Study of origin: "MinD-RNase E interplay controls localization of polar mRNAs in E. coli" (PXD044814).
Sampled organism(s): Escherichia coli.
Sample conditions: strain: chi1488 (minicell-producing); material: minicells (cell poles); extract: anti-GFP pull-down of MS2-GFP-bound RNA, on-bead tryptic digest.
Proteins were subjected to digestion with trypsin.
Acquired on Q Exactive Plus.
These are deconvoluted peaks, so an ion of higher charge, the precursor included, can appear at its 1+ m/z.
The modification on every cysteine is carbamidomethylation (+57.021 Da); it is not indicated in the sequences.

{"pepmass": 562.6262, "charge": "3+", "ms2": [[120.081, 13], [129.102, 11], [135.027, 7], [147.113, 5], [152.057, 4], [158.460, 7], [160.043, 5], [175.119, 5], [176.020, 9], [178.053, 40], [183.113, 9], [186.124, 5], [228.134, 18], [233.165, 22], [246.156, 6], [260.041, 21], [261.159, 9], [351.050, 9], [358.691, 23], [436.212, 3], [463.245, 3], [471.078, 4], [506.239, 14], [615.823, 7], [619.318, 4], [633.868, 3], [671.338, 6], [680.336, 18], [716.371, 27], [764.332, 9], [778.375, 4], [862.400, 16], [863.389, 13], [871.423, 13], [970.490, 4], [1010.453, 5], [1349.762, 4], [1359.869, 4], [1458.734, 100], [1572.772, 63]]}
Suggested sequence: LNVESRGDVPLMEAR
Chance of being right: 99%
Modifications: none
Precursor mass error: +0.1 ppm
Backbone bonds with an ion: 10 of 14
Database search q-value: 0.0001
Residues the ladder does not order: S5-D8, M12-E13
Fragment assignments: y1 = 175.119, b2 = 228.134, y2 = 246.156, y6++ = 358.691, b8++ = 436.212, y4 = 506.239, y11++ = 615.823, y5 = 619.318, y12-H2O++ = 671.338, y12++ = 680.336, y6 = 716.371, y14-NH3++ = 778.375, b8 = 871.423, b9 = 970.490, y13 = 1458.734, y14 = 1572.772